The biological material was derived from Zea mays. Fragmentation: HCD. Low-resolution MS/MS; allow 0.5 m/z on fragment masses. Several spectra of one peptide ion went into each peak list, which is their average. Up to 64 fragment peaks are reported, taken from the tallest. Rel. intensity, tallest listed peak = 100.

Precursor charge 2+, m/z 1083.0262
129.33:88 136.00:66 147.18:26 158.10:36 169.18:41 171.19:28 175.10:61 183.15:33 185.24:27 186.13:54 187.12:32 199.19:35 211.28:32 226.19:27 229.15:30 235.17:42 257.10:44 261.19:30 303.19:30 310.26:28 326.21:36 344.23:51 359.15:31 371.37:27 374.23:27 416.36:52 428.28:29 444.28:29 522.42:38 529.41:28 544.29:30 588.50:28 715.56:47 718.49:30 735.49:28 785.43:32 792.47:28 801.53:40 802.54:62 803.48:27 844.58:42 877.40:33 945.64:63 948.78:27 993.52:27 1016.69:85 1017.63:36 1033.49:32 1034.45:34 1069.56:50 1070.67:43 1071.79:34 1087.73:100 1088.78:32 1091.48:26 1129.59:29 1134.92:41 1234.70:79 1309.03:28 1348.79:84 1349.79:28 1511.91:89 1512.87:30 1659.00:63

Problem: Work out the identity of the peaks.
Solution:
136.00 immonium Y
158.10 a2
169.18 b2-NH3
175.10 y1
186.13 b2
229.15 a3
257.10 b3
303.19 y2
326.21 b4-H2O
344.23 b4
416.36 y3
529.41 y4
715.56 y5
844.58 y6
945.64 y7
1016.69 y8
1017.63 y8+i
1087.73 y9
1088.78 y9+i
1234.70 y10
1348.79 y11
1349.79 y11+i
1511.91 y12
1512.87 y12+i
1659.00 y13

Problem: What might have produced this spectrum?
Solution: NAASYFYNFAATEWLIQR [secure]

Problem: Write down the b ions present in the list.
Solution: b2, b3 and b4.

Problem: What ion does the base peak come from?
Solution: The ion y9 gives the peak at m/z 1087.73; it corresponds to the last 9 residues (AATEWLIQR), charge 1+.